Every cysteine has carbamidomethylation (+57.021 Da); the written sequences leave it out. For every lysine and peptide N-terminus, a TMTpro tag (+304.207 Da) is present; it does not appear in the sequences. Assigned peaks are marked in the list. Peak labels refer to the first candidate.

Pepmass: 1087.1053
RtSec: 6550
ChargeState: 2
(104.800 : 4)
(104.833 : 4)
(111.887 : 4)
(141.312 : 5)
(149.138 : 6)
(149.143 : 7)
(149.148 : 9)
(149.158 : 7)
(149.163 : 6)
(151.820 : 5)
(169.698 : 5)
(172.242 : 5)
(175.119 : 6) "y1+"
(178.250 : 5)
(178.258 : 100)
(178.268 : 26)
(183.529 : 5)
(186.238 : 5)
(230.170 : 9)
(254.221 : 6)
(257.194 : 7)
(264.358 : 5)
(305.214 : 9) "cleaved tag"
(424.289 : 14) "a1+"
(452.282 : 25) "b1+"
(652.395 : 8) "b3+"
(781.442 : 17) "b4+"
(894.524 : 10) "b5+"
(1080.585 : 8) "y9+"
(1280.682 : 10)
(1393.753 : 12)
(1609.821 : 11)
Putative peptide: FLSELAQLEENVHLAR
Conf.: 90%
Calculated mass: 2172.1864 Da
Error: +4.5 ppm
Share of listed intensity explained: 26%
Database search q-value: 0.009
Precursor neutral mass: 2172.196 Da
Order not shown by the fragments: L2-S3, A6-Q7, L8-A15

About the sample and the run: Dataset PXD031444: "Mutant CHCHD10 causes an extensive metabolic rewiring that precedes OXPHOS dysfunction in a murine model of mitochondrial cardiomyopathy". Species: Mus musculus. The sample: material: heart. Peptides were generated by digestion with trypsin. Instrument: Orbitrap Fusion Lumos, HCD.